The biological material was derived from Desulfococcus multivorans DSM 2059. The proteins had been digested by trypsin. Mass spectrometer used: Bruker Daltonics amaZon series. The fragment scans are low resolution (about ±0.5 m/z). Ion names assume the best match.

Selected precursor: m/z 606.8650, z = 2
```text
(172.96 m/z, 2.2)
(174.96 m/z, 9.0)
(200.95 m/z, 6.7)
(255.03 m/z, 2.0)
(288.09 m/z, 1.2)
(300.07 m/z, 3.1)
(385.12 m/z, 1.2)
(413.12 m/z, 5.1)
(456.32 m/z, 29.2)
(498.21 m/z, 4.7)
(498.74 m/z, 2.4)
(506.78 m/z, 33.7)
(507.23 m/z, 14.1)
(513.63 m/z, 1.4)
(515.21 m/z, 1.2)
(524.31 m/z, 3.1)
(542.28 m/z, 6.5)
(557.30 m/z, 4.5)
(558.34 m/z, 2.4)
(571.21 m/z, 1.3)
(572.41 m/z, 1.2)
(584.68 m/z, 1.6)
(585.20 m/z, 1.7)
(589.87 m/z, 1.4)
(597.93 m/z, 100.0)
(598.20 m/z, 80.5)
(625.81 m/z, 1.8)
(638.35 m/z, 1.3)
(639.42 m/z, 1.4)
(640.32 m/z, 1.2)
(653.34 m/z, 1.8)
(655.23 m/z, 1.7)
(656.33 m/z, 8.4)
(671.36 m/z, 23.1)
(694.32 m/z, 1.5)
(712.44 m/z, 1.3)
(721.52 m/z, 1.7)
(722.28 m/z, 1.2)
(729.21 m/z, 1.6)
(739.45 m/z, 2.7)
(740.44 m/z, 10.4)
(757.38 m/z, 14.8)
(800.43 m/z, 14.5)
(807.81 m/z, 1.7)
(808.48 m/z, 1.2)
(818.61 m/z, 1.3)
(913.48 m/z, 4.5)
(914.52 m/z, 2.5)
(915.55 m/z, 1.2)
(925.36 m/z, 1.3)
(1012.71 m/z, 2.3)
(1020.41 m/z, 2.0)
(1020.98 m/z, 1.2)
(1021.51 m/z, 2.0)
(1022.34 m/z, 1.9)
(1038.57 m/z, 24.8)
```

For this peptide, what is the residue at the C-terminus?
That is arginine (R).

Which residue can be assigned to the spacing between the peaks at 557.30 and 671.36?
The match is asparagine (N): gap 114.06, residue mass 114.04.

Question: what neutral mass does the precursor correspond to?
1211.715 Da, found by subtracting 1.00728 from the m/z and multiplying the difference by 2.

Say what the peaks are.
a2+ at 172.96, y1+ at 174.96, b2+ at 200.95, b3+ at 300.07, b4+ at 413.12, y4+ at 456.32, y9++ at 506.78, b5-H2O+ at 524.31, b5+ at 542.28, y5+ at 557.30, precursor-H2O++ at 597.93, b6+ at 656.33, y6+ at 671.36, b7-H2O+ at 739.45, b7-NH3+ at 740.44, b7+ at 757.38, y7+ at 800.43, y8+ at 913.48, y8+ iso1 at 914.52, y9+ at 1012.71, b10+ at 1038.57

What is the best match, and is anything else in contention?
{"TVVLENTPAIR": 0.99}

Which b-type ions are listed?
b2, b3, b4, b5, b6, b7 and b10.